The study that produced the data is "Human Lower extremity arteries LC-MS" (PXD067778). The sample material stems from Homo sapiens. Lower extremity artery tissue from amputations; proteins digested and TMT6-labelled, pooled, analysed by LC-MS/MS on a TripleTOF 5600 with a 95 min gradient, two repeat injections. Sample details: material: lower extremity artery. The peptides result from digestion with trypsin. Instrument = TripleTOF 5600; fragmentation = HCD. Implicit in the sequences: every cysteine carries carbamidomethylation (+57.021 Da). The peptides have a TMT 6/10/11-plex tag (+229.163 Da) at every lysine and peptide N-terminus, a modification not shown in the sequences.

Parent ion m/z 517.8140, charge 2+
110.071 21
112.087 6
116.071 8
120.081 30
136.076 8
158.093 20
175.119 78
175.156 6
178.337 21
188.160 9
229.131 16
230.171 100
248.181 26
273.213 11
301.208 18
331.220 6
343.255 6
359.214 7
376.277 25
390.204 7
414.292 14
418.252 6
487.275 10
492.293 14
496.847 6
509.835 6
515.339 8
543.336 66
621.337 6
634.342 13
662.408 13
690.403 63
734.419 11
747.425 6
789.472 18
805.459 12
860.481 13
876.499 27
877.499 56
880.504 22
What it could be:
1) ALEFVAR (0.99)
Modified residues: only the fixed ones; Molecular formula: C45[13C]4H80N11[15N]O12; Error: +1.1 ppm; Backbone bonds with an ion: 6 of 6; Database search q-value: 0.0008; Neutral mass: 1033.613 Da; Residues whose order the peaks leave open: none
Labelled peaks:
| m/z | ion |
|---|---|
| 112.087 | imm R-NH3 |
| 120.081 | imm F |
| 158.093 | y1-NH3 |
| 175.119 | y1 |
| 229.131 | y2-NH3 |
| 230.171 | intact tag |
| 273.213 | a1 |
| 301.208 | b1 |
| 390.204 | internal-LEF |
| 414.292 | b2 |
| 492.293 | y4 |
| 515.339 | a3 |
| 543.336 | b3 |
| 621.337 | y5 |
| 662.408 | a4 |
| 690.403 | b4 |
| 734.419 | y6 |
| 789.472 | b5 |